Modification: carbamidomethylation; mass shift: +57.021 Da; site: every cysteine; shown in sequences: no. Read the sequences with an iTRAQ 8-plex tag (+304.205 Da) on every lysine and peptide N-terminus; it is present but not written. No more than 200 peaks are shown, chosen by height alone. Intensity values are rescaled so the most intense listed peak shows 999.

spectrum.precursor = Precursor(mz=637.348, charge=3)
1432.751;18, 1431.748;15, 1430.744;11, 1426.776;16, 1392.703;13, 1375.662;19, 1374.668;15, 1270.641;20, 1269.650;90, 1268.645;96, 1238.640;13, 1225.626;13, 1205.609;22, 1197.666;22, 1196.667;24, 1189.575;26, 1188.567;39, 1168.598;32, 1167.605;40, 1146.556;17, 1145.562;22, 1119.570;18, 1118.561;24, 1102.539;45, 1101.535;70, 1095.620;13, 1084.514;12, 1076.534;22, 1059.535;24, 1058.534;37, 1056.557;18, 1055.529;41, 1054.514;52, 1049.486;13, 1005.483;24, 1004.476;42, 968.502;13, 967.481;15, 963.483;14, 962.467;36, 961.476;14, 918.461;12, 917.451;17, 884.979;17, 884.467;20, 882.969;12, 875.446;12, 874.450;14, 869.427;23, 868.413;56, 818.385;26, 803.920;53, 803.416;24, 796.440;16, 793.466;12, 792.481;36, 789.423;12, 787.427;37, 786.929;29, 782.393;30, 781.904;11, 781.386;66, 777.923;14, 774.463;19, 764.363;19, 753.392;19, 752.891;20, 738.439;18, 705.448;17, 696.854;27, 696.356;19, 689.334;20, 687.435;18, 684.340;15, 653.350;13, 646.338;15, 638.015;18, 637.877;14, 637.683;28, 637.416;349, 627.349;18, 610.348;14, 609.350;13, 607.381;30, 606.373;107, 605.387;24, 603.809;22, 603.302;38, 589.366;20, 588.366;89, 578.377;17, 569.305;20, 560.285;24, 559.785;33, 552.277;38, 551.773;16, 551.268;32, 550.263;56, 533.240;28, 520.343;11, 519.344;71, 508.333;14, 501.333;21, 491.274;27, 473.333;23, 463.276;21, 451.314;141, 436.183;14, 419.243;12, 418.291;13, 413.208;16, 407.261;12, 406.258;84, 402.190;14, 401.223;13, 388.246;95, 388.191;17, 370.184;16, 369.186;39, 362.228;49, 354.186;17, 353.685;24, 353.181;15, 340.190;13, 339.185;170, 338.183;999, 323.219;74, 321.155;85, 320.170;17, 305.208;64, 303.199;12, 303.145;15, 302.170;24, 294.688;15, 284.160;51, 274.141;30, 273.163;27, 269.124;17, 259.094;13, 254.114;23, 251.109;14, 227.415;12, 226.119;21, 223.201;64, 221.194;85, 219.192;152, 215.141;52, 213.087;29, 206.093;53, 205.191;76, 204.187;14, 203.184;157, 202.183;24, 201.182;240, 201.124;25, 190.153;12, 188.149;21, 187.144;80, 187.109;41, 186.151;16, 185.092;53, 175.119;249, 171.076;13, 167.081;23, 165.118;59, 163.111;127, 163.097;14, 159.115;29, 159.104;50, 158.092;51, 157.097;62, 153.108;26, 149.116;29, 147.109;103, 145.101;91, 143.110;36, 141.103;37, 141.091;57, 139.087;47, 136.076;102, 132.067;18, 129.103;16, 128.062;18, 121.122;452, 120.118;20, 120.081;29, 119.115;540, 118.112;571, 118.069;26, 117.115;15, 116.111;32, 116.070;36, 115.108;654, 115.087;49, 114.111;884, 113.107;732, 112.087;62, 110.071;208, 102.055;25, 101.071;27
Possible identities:
1. TLSVSPSVERPDYR (prob. 99%)
Modifications: only the fixed ones; Monoisotopic mass: 1909.0212 Da; Share of listed intensity explained: 59%; Neutral mass: 1909.022 Da
Assigned peaks:
| m/z | ion |
|---|---|
| 102.06 | imm(E) |
| 112.09 | imm(R-NH3) |
| 113.11 | reporter ion |
| 114.11 | reporter ion |
| 115.11 | reporter ion |
| 116.11 | reporter ion |
| 117.12 | reporter ion |
| 118.11 | reporter ion |
| 119.12 | reporter ion |
| 120.12 | reporter ion |
| 121.12 | reporter ion |
| 136.08 | imm(Y) |
| 158.09 | y1-NH3 |
| 175.12 | y1 |
| 274.14 | int(SVS) |
| 284.16 | int(VSP) |
| 320.17 | y2-H2O |
| 321.16 | y2-NH3 |
| 338.18 | y2 |
| 339.19 | y2 isotope |
| 340.19 | y2 2nd isotope |
| 353.69 | y5++ |
| 354.19 | y5++ isotope |
| 369.19 | int(RPD) |
| 406.26 | b1 |
| 407.26 | b1 isotope |
| 436.18 | y3-NH3 |
| 501.33 | b2-H2O |
| 519.34 | b2 |
| 520.34 | b2 isotope |
| 533.24 | y4-NH3 |
| 550.26 | y4 |
| 551.27 | y4 isotope |
| 559.79 | y9++ |
| 560.29 | y9++ isotope |
| 569.31 | int(PSVER) |
| 578.38 | a3 |
| 588.37 | b3-H2O |
| 589.37 | b3-H2O isotope |
| 603.30 | y10++ |
| 603.81 | y10++ isotope |
| 606.37 | b3 |
| 607.38 | b3 isotope |
| 687.44 | b4-H2O |
| 689.33 | y5-NH3 |
| 696.36 | y12++ |
| 696.85 | y12++ isotope |
| 705.45 | b4 |
| 752.89 | y13++ |
| 753.39 | y13++ isotope |
| 774.46 | b5-H2O |
| 777.92 | b12-H2O++ |
| 786.93 | b12++ |
| 787.43 | b12++ isotope |
| 792.48 | b5 |
| 818.39 | y6-NH3 |
| 917.45 | y7-NH3 |
| 918.46 | y7-NH3 isotope |
| 1004.48 | y8-NH3 |
| 1005.48 | y8-NH3 isotope |
| 1101.54 | y9-NH3 |
| 1102.54 | y9-NH3 isotope |
| 1118.56 | y9 |
| 1119.57 | y9 isotope |
| 1188.57 | y10-NH3 |
| 1189.58 | y10-NH3 isotope |
| 1205.61 | y10 |
| 1374.67 | y12-NH3 |
| 1375.66 | y12-NH3 isotope |

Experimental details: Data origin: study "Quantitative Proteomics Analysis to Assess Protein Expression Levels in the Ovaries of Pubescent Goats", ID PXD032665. Organism(s): Capra hircus. Sample details: strain: Anhui white goat; material: ovary; itraq mix: prepubertal and pubertal ovaries. Proteolysis: trypsin. Instrument | Q Exactive HF.